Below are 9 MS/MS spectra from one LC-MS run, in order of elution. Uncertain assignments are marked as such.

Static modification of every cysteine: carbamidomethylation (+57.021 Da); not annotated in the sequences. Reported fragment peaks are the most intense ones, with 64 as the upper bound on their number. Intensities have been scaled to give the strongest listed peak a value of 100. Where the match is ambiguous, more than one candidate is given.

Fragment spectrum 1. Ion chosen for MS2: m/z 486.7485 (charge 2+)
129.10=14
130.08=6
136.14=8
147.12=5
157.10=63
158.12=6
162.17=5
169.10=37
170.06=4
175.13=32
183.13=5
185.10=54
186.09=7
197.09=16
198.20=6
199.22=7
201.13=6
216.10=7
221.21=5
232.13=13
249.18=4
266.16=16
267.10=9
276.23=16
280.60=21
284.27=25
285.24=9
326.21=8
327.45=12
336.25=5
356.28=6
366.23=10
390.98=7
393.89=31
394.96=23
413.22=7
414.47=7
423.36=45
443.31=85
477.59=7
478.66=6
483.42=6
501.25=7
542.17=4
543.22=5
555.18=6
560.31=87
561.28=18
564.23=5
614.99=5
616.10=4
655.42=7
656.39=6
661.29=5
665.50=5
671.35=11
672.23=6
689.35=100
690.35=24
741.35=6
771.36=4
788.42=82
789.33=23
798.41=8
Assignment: SPVEHFTR
Posterior probability: 0.99
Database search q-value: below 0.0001
Annotated peaks:
175.13  y1 +R
276.23  y2 +T
423.36  y3 +F
560.31  y4 +H
280.60  y4 2+
689.35  y5 +E
788.42  y6 +V
443.31  y7 2+ +P
185.10  b2 +SP
284.27  b3 +V
413.22  b4 +E
798.41  b7 +HFT
671.35  y5-H2O
771.36  y6-NH3
266.16  b3-H2O
157.10  a2
561.28  y4 isotope
690.35  y5 isotope
789.33  y6 isotope

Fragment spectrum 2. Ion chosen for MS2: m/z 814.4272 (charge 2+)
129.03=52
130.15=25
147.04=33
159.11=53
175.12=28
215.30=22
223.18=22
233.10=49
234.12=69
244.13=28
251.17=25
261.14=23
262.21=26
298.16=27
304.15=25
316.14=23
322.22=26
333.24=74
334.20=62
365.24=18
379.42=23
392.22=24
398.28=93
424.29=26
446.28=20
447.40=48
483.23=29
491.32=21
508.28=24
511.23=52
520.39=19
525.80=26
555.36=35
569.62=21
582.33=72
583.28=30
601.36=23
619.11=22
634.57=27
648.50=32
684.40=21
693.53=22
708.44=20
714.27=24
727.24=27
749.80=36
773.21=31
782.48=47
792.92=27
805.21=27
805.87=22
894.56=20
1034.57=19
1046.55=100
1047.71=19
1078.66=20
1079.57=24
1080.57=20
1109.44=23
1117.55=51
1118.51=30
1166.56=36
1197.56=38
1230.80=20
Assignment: M[Oxidation]LHLAPNTSSNIVSK
Posterior probability: 0.99
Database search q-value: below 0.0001
Annotated peaks:
147.04  y1 +K
234.12  y2 +S
333.24  y3 +V
446.28  y4 +I
1046.55  y10
1117.55  y11 +A
1230.80  y12 +L
684.40  y13 2+ +H
261.14  b2 +M[Oxidation]L
398.28  b3 +H
511.23  b4 +L
582.33  b5 +A
894.56  b8 +PNT
491.32  b9 2+ +S
648.50  b12 2+ +SNI
129.03  y1-H2O
316.14  y3-NH3
233.10  a2
483.23  a4
583.28  b5 isotope
1047.71  y10 isotope
1118.51  y11 isotope

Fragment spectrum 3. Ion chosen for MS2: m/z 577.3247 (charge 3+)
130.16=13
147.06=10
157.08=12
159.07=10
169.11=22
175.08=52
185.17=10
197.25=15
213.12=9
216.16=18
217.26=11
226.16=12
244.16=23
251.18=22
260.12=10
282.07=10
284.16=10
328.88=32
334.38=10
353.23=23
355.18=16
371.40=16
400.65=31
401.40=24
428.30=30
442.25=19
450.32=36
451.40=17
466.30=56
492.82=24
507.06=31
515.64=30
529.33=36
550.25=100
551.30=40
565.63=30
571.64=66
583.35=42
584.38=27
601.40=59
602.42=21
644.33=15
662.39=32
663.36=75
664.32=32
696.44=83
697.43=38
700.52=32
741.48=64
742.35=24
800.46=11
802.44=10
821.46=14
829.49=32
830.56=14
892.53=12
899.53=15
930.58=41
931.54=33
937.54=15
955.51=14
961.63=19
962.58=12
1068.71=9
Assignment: RPLTDLPPVPDTPGVR
Posterior probability: 0.99
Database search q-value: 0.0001
Annotated peaks:
175.08  y1 +R
428.30  y4 +PGV
529.33  y5 +T
644.33  y6 +D
741.48  y7 +P
371.40  y7 2+
937.54  y9 +PV
583.35  b5
696.44  b6 +L
601.40  b11 2+
700.52  b13 2+ +TP
450.32  b4-H2O
226.16  a2
571.64  prec-H2O 3+
697.43  b6 isotope
742.35  y7 isotope

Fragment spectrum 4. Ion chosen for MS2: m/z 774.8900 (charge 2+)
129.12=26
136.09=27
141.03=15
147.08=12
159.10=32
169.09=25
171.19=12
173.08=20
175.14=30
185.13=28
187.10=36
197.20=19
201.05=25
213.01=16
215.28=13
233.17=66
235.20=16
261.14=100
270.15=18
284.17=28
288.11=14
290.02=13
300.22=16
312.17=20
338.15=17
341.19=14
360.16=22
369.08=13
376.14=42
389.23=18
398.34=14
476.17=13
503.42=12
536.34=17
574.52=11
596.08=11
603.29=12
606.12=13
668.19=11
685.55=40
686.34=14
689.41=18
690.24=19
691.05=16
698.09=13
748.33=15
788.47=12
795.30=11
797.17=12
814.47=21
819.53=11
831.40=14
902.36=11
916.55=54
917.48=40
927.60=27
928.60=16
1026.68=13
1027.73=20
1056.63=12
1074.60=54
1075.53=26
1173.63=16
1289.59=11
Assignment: M[Oxidation]LDVGTPAPDFTLR
Posterior probability: 0.99
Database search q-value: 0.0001
Annotated peaks:
175.14  y1 +R
288.11  y2 +L
389.23  y3 +T
536.34  y4 +F
748.33  y6 +PD
819.53  y7 +A
916.55  y8 +P
1074.60  y10 +GT
1173.63  y11 +V
261.14  b2 +M[Oxidation]L
376.14  b3 +D
270.15  y2-H2O
233.17  a2
917.48  y8 isotope
1075.53  y10 isotope

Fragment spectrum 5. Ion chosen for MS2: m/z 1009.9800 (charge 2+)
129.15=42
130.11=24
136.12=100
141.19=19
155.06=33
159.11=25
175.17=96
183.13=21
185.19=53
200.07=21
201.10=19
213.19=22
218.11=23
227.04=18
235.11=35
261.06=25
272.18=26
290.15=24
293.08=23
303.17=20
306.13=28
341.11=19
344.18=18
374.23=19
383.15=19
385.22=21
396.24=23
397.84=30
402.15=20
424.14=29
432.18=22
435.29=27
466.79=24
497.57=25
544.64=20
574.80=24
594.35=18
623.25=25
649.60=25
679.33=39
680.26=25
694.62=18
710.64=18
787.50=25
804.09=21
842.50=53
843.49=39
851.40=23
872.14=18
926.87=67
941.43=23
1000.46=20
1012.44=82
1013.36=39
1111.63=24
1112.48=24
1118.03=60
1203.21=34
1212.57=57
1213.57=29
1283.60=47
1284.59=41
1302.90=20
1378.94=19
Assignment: AAYEMGIATVAVYPYEDR
Posterior probability: 0.99
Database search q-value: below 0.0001
Annotated peaks:
175.17  y1 +R
290.15  y2 +D
679.33  y5 +PYE
842.50  y6 +Y
941.43  y7 +V
1012.44  y8 +A
1111.63  y9 +V
1212.57  y10 +T
1283.60  y11 +A
306.13  b3 +AAY
435.29  b4 +E
623.25  b6 +MG
272.18  y2-H2O
402.15  y3-NH3
136.12  imm Y
1013.36  y8 isotope
1213.57  y10 isotope
1284.59  y11 isotope

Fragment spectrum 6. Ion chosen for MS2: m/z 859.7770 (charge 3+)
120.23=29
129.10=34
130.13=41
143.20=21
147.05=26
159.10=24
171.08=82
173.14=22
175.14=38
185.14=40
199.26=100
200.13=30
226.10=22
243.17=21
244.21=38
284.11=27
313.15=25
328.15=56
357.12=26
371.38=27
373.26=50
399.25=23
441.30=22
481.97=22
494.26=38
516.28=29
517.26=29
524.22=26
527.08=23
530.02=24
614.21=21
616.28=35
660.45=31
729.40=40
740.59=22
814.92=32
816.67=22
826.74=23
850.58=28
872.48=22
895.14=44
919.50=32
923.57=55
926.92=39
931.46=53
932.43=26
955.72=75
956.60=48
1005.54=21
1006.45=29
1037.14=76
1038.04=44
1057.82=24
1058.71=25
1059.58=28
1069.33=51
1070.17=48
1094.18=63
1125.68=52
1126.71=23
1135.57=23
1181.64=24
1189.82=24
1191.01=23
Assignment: VVELGGIGPGPHAAM[Oxidation]MLSDLGADVVR
Posterior probability: 0.45
Other candidates: VVELGGIGPGPHAAMM[Oxidation]LSDLGADVVR, 0.45
Too few site-determining ions to place the modification firmly.
Annotated peaks (best match):
175.14  y1 +R
373.26  y3 +VV
616.28  y6 +GAD
729.40  y7 +L
931.46  y9 +SD
926.92  y18 2+
955.72  y19 2+ +G
1069.33  y22 2+ +GGI
1125.68  y23 2+ +L
826.74  y25 3+ +VE
199.26  b2 +VV
328.15  b3 +E
441.30  b4 +L
814.92  b17-H2O 2+
1094.18  b23-H2O 2+
171.08  a2
932.43  y9 isotope

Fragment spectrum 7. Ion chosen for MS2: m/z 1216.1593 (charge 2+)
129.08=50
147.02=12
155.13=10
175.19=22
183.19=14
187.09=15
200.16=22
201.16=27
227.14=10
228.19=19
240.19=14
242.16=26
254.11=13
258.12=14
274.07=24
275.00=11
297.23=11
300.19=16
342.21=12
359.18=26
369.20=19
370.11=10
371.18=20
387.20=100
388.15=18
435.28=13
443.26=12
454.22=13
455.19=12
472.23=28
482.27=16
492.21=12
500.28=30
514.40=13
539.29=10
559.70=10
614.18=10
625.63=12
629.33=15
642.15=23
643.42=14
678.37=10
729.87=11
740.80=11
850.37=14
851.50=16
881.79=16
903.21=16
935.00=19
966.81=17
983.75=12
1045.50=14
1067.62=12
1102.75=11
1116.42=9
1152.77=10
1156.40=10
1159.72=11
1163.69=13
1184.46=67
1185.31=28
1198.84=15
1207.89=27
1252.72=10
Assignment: LSGEIKPGVTATDVVLTVTDM[Oxidation]LR
Posterior probability: 0.90
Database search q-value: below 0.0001
Annotated peaks:
175.19  y1 +R
435.28  y3 +M[Oxidation]L
851.50  y7
966.81  y18 2+
1159.72  y22 2+
201.16  b2 +LS
258.12  b3 +G
387.20  b4 +E
500.28  b5 +I
183.19  b2-H2O
240.19  b3-H2O
369.20  b4-H2O
482.27  b5-H2O
1252.72  b13-NH3
359.18  a4
472.23  a5
388.15  b4 isotope

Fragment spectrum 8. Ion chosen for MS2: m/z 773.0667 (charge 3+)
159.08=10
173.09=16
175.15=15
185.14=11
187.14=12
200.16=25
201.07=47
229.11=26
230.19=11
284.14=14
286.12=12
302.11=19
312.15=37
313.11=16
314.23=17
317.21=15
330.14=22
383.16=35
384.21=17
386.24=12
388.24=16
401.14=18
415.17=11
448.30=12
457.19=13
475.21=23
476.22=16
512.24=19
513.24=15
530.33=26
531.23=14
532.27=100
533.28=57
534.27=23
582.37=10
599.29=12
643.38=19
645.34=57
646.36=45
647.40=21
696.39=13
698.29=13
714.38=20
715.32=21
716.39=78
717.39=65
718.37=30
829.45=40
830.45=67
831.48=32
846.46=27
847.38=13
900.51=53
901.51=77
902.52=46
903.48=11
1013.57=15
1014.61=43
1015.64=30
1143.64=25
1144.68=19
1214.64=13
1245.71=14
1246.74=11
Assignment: AQWAAAVDCVGGATLADVLSTLK
Posterior probability: 0.90
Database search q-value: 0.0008
Annotated peaks:
448.30  y4
388.24  y7 2+ +DVL
846.46  y8 +A
1245.71  y13
200.16  b2 +AQ
386.24  b3 +W
457.19  b4 +A
599.29  b6 +AA
698.29  b7 +V
829.45  b17 2+
643.38  y6-NH3
159.08  imm W
847.38  y8 isotope
1246.74  y13 isotope

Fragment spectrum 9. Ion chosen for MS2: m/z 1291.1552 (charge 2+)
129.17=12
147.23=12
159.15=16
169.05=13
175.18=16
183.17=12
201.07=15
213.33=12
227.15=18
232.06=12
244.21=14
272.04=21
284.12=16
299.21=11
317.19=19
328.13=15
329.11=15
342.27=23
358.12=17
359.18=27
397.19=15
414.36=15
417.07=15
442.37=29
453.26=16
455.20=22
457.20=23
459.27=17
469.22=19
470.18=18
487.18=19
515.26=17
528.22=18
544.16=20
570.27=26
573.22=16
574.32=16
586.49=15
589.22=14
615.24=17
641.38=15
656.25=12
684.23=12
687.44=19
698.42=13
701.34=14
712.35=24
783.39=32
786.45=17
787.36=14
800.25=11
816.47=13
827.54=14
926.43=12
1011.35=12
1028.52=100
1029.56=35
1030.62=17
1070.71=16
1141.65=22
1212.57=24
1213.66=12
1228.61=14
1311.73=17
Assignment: GWDGVVDAIDEIVAIPEDIDAAAVK
Posterior probability: 0.99
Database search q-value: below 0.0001
Annotated peaks:
147.23  y1 +K
317.19  y3 +AV
459.27  y5 +AA
574.32  y6 +D
687.44  y7 +I
1141.65  y11
1212.57  y12 +A
1311.73  y13 +V
244.21  b2 +GW
359.18  b3 +D
515.26  b5 +GV
800.25  b8 +VDA
129.17  y1-H2O
299.21  y3-H2O
783.39  b8-NH3
487.18  a5
701.34  a7
1028.52  y10 or b10
159.15  imm W
1213.66  y12 isotope

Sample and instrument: Biological source: Mycolicibacterium smegmatis. Sample details: material: whole cells; medium: Middlebrook 7H9; time: mid-exponential phase (OD600 0.8); genotype: nagA deletion mutant. Peptides were produced with trypsin as the protease. Tandem mass spectra were obtained on Orbitrap Fusion. MS2 resolution: low (0.5 m/z tolerance).